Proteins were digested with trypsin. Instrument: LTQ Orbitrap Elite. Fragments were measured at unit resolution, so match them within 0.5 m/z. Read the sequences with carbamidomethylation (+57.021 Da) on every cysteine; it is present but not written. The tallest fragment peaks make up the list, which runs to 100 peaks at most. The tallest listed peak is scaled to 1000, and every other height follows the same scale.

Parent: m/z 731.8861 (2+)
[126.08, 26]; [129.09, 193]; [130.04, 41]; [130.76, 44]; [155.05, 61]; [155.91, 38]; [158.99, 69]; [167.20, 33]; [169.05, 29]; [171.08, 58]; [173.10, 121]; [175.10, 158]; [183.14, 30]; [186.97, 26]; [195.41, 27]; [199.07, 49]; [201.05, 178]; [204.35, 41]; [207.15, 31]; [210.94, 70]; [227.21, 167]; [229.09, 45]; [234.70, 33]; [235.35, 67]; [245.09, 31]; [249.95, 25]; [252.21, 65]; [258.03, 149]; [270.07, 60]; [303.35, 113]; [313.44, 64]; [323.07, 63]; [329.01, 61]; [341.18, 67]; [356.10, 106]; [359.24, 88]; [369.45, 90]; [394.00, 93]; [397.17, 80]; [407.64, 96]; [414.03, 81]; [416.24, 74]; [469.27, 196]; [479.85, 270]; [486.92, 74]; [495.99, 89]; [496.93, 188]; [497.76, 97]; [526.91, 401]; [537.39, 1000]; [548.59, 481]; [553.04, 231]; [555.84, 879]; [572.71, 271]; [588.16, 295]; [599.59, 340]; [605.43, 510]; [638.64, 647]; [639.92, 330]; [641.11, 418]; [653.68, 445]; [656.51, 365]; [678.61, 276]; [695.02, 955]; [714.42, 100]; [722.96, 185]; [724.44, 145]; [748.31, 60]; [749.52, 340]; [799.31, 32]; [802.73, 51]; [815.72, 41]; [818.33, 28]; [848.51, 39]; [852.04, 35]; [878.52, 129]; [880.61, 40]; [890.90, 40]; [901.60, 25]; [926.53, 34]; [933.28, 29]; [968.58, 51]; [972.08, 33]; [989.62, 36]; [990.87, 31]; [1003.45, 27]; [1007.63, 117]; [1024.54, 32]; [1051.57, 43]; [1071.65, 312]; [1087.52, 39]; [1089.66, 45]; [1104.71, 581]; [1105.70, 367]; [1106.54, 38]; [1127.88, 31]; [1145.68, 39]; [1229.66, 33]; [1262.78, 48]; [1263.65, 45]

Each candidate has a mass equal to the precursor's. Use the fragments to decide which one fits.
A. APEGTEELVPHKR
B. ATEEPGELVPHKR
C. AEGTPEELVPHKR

C; AEGTPEELVPHKR. Ion matches (b and y): 9 for A, 8 for B and 14 for C.

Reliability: 99%
Assigned peaks:
| m/z | ion |
|---|---|
| 175.10 | y1 |
| 303.35 | y2 |
| 537.39 | y4 |
| 749.52 | y6 |
| 878.52 | y7 |
| 1007.63 | y8 |
| 1104.71 | y9 |
| 553.04 | y9^2 |
| 1262.78 | y11 |
| 201.05 | b2 |
| 258.03 | b3 |
| 359.24 | b4 |
| 714.42 | b7 |
| 926.53 | b9 |
| 989.62 | y8-H2O |
| 183.14 | b2-H2O |
| 341.18 | b4-H2O |
| 173.10 | a2 |
| 722.96 | parent-H2O^2 |
| 1105.70 | y9 M+1 |
| 1263.65 | y11 M+1 |